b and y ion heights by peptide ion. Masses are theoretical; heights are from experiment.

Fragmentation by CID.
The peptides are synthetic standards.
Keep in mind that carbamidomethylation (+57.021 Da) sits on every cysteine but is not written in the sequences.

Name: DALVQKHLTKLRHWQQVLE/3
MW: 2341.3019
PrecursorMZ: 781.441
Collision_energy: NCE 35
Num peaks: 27
261.145 9 y2
300.155 12 b3
399.224 3 b4
470.238 3 y7++
488.271 3 y4
616.330 3 y5
624.377 9 b11++
655.377 6 b6
668.878 6 y10++
702.428 18 b12++
719.402 15 y11++
770.957 24 b13++
802.409 3 y6
844.473 30 y13++
863.997 21 b14++
905.520 6 b8
908.521 18 y14++
928.026 45 b15++
939.468 15 y7
972.550 24 y15++
992.055 52 b16++
1006.568 3 b9
1022.084 33 y16++
1041.590 100 b17++
1078.626 9 y17++
1095.569 3 y8
1098.132 21 b18++

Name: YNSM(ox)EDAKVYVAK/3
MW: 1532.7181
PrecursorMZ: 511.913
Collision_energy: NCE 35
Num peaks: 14
278.114 11 b2
354.226 2 y6++
365.146 1 b3
389.745 43 y7++
447.258 5 y8++
478.195 2 b8++
480.282 9 y4
579.350 7 y5
585.297 5 y10++
628.813 100 y11++
641.224 1 b5
685.835 35 y12++
694.314 1 b12++
756.250 8 b6

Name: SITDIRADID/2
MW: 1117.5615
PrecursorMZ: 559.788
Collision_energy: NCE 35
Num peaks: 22
201.123 24 b2
247.129 13 y2
302.171 7 b3
343.695 2 b6++
362.156 2 y3
379.214 2 b7++
409.206 2 y7++
417.198 9 b4
433.193 6 y4
436.727 15 b8++
459.730 38 y8++
493.269 89 b9++
516.272 18 y9++
530.282 8 b5
589.294 19 y5
686.383 13 b6
702.378 18 y6
757.420 9 b7
817.405 17 y7
872.447 44 b8
918.453 100 y8
985.531 11 b9

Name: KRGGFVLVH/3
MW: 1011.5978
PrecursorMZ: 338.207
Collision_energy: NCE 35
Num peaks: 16
156.077 89 y1
184.618 17 y3++
234.152 25 y4++
255.145 24 y2
273.661 8 b5++
285.203 1 b2
307.687 4 y5++
323.195 21 b6++
368.229 100 y3
379.737 17 b7++
399.246 4 b4
429.271 28 b8++
442.759 8 y8++
467.298 27 y4
546.315 4 b5
645.383 4 b6

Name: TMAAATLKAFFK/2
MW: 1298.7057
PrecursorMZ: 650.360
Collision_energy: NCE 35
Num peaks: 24
233.095 15 b2
294.181 7 y2
304.133 16 b3
375.170 7 b4
427.760 10 y7++
441.250 9 y3
446.207 4 b5
463.279 7 y8++
498.797 15 y9++
512.287 23 y4
534.316 100 y10++
547.254 3 b6
599.836 12 y11++
640.382 23 y5
660.339 3 b7
753.466 22 y6
788.433 2 b8
854.513 44 y7
859.471 8 b9
925.551 44 y8
996.588 27 y9
1006.539 13 b10
1067.625 43 y10
1153.607 10 b11

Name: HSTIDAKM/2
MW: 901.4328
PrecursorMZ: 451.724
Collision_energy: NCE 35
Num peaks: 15
150.058 11 y1
225.098 1 b2
277.632 3 b5++
278.153 9 y2
313.151 1 b6++
326.146 9 b3
349.190 100 y3
377.198 19 b7++
383.194 2 y7++
439.230 5 b4
464.217 4 y4
554.257 99 b5
577.301 12 y5
625.294 39 b6
753.389 18 b7

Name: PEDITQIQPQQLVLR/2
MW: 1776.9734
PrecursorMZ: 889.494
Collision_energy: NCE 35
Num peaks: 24
288.203 5 y2
342.130 16 b3
387.271 5 y3
427.266 10 y7++
455.214 15 b4
500.355 6 y4
556.261 9 b5
628.414 5 y5
662.391 1 y11++
684.320 22 b6
756.473 4 y6
776.446 18 y13++
797.404 38 b7
840.968 3 y14++
853.525 100 y7
925.463 25 b8
981.584 65 y8
1022.515 1 b9
1094.668 24 y9
1150.574 1 b10
1222.727 11 y10
1278.632 3 b11
1323.774 13 y11
1391.717 4 b12

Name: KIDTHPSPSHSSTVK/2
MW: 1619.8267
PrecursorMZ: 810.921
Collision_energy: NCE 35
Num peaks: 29
347.229 2 y3
357.213 8 b3
434.261 1 y4
458.261 2 b4
521.293 2 y5
550.778 3 b10++
582.294 2 y11++
594.294 2 b11++
595.320 46 b5
632.818 6 y12++
637.810 1 b12++
658.352 3 y6
688.334 5 b13++
690.331 9 y13++
692.373 4 b6
737.868 32 b14++
745.384 3 y7
746.873 27 y14++
779.405 9 b7
842.437 12 y8
929.469 6 y9
1026.521 100 y10
1100.548 5 b10
1163.580 10 y11
1187.580 3 b11
1264.628 19 y12
1274.612 1 b12
1379.655 3 y13
1474.729 3 b14

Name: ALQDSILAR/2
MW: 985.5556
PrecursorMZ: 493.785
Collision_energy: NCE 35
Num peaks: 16
175.119 6 y1
185.128 15 b2
246.156 19 y2
313.187 11 b3
359.240 29 y3
401.725 100 y7++
428.214 12 b4
458.267 10 y8++
472.324 17 y4
515.246 7 b5
559.356 17 y5
628.330 10 b6
674.383 52 y6
741.414 11 b7
802.442 43 y7
812.451 5 b8

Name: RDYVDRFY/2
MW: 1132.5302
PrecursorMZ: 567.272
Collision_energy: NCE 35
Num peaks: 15
182.081 3 y1
272.135 8 b2
329.150 6 y2
403.201 23 b6++
435.199 11 b3
476.735 80 b7++
485.251 100 y3
489.222 2 y7++
534.267 9 b4
600.278 2 y4
649.294 29 b5
699.346 5 y5
805.395 9 b6
862.409 15 y6
977.436 6 y7

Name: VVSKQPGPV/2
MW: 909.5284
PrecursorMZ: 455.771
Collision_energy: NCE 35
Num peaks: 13
199.144 27 b2
215.139 2 y2
286.176 2 b3
356.703 2 y7++
369.213 5 y4
397.232 5 b8++
406.237 6 y8++
414.271 1 b4
542.330 4 b5
625.367 4 y6
696.404 2 b7
712.399 100 y7
811.467 1 y8

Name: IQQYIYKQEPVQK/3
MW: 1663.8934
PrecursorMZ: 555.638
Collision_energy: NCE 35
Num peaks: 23
242.150 14 b2
275.171 1 y2
364.701 1 y6++
370.208 3 b3
428.748 5 y7++
469.261 2 b7++
471.293 12 y4
510.280 8 y8++
533.272 5 b4
566.822 5 y9++
597.811 2 b9++
600.335 3 y5
646.356 4 b5
648.353 17 y10++
695.872 2 b11++
712.383 100 y11++
728.394 7 y6
759.901 4 b12++
776.412 60 y12++
809.419 3 b6
856.489 2 y7
937.514 1 b7
1019.552 2 y8

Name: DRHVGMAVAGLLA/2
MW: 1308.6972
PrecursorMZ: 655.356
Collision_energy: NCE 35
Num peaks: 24
203.139 2 y2
272.135 1 b2
316.223 3 y3
384.185 4 b7++
409.194 2 b3
433.719 4 b8++
444.282 3 y5
469.237 7 b9++
497.748 57 b10++
508.263 5 b4
543.350 2 y6
554.290 100 b11++
565.284 2 b5
597.842 22 y12++
610.832 68 b12++
614.387 3 y7
696.325 6 b6
767.362 7 b7
802.449 3 y9
866.430 13 b8
937.467 8 b9
994.489 7 b10
1038.576 1 y11
1107.573 10 b11

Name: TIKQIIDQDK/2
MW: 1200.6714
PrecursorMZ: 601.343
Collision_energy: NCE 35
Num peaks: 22
215.139 4 b2
262.140 5 y2
292.692 2 b5++
309.658 4 y5++
343.234 4 b3
390.198 19 y3
406.747 2 b7++
430.230 1 y7++
471.293 15 b4
494.277 100 y8++
505.225 22 y4
528.290 3 b9++
550.819 5 y9++
584.377 39 b5
618.309 17 y5
697.461 10 b6
731.393 26 y6
812.488 19 b7
859.452 25 y7
940.546 2 b8
987.547 18 y8
1055.573 20 b9